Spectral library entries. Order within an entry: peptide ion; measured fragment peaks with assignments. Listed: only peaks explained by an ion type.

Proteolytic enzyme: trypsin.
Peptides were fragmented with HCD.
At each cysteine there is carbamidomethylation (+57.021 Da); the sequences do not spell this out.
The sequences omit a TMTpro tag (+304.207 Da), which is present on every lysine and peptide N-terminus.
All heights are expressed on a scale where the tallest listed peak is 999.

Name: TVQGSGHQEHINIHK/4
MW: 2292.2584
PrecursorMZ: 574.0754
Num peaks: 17
101.0715 115 Q immonium
110.0718 999 H immonium
294.6934 254 y2²⁺
305.2148 236 cleaved tag
406.2626 316 b1
451.3205 600 y1
505.3314 222 b2
531.6091 67 b12³⁺
550.2954 126 b8²⁺
588.3792 375 y2
614.8166 250 b9²⁺
633.3904 87 b3
683.3460 228 b10²⁺
690.4127 75 b4
796.9096 136 b12²⁺
815.5020 170 y4
834.4648 131 b6
Estimated probability: 0.99